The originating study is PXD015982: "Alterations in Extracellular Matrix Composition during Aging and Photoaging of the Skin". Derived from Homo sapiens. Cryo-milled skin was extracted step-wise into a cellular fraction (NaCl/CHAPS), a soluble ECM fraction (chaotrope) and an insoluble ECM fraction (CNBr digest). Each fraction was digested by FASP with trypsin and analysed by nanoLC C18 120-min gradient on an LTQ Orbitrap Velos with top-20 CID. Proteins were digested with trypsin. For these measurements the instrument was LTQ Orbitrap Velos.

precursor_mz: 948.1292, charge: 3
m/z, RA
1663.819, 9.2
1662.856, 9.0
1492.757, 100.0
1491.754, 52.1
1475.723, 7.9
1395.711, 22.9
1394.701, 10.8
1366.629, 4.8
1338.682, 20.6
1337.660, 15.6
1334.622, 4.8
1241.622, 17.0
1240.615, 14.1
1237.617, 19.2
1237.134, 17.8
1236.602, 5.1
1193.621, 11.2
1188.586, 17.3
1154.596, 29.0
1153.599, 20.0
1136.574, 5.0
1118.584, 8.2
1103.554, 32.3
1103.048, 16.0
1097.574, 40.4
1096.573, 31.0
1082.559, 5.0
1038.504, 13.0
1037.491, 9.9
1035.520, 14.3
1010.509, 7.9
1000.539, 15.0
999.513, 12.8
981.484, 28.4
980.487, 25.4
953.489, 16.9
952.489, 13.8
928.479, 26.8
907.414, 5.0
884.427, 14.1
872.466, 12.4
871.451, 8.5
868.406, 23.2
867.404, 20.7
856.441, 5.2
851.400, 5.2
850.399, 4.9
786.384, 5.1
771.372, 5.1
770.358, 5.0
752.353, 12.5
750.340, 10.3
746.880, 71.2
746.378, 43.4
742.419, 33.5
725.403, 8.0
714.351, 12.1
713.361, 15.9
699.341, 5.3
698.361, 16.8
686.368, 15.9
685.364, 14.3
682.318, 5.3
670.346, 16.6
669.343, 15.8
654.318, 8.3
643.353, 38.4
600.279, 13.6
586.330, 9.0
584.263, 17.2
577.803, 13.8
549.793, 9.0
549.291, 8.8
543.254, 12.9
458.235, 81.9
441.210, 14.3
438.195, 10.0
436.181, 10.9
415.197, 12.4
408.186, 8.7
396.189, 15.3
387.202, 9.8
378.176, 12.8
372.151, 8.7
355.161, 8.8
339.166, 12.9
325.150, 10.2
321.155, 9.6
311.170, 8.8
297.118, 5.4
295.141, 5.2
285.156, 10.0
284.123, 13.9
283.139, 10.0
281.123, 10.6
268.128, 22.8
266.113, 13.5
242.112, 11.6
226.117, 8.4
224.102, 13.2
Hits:
  GEQGPP(ox)GPP(ox)GFQGLPGPSGPAGEVGKPGER 60%
Neutral mass: 2841.366 Da
Fragment assignments:
458.235	y4
586.330	y5
643.353	y6
742.419	y7
871.451	y8
928.479	y9
999.513	y10
1096.573	y11
1153.599	y12
1240.615	y13
1337.660	y14
669.343	y14^2
1394.701	y15
1491.754	y16
746.378	y16^2
372.151	b4
1334.622	b29^2
441.210	y4-NH3
285.156	y5-NH3^2
725.403	y7-NH3
1136.574	y12-NH3
297.118	b3-H2O
224.102	internal GPS-H2O
226.117	internal GPA
242.112	internal GPS
266.113	internal PGE-H2O
268.128	internal GPP(ox)
283.139	internal QGP
284.123	internal PGE
325.150	internal GPP(ox)G
339.166	internal PGPS
355.161	internal PAGE
396.189	internal QGPP(ox)
415.197	internal PP(ox)GF
438.195	internal P(ox)GPP(ox)G
543.254	internal PP(ox)GFQ
600.279	internal PP(ox)GFQG
746.880	y16^2 13C
1097.574	y11 13C
1241.622	y13 13C